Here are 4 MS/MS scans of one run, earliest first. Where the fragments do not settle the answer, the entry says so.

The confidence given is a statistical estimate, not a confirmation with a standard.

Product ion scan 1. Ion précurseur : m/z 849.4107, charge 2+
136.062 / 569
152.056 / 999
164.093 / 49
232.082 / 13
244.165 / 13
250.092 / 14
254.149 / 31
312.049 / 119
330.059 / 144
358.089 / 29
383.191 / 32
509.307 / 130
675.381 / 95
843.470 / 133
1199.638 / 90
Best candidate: IGTEPSTAPAPS[Phospho]PPAPK
Confidence: very likely, 90%
Other candidates: none close
Calculated mass: 1696.8073 Da | Intensity explained: 21% | Precursor neutral mass: 1696.807 Da | Order not shown by the fragments: I1-S12, P13-A15, P16-K17
Fragment assignments:
136.062 / 569 = ?
152.056 / 999 = ?
164.093 / 49 = ?
232.082 / 13 = ?
244.165 / 13 = y2
250.092 / 14 = ?
254.149 / 31 = b3-18
312.049 / 119 = ?
330.059 / 144 = ?
358.089 / 29 = ?
383.191 / 32 = b4-18
509.307 / 130 = y5
675.381 / 95 = y7-98
843.470 / 133 = y9-98
1199.638 / 90 = y13-98

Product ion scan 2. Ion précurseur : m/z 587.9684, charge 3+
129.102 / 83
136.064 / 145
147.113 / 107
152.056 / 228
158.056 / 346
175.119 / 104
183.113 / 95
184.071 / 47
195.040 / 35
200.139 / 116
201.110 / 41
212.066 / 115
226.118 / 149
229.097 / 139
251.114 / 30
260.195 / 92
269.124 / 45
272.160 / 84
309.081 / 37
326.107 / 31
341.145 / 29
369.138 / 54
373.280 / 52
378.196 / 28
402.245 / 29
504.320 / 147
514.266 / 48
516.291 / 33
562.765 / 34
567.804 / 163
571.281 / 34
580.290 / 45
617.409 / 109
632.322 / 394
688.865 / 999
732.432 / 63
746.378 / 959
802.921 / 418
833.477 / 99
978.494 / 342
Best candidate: no confident match
Precursor neutral mass: 1760.883 Da

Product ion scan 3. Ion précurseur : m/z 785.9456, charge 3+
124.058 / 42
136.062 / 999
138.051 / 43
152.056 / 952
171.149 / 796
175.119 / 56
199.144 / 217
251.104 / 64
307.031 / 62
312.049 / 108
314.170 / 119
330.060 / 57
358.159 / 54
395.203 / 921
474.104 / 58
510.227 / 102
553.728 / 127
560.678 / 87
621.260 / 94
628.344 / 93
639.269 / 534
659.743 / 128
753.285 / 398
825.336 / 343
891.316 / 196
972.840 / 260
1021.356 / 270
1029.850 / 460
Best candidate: no confident match
Precursor neutral mass: 2354.815 Da

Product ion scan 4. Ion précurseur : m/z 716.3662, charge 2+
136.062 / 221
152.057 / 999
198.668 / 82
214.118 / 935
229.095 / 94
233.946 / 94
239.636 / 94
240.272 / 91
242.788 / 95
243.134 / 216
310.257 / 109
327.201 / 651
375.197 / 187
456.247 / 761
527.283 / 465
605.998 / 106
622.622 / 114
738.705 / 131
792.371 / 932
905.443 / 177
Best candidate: no confident match
Precursor neutral mass: 1430.718 Da

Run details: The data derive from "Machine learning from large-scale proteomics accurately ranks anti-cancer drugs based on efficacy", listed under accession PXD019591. The sample was obtained from Homo sapiens. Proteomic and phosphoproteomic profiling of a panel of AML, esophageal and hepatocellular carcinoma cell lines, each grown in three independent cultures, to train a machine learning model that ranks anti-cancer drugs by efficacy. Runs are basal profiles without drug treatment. Urea lysis, trypsin digestion, Oasis HLB desalting, TiO2 phosphopeptide enrichment; LC-MS/MS on Dionex UltiMate 3000 with Q Exactive Plus, 60 min gradient, data-dependent HCD acquisition. The sample: material: cancer cell line. Protease: trypsin. What were the spectra measured on? Q Exactive Plus.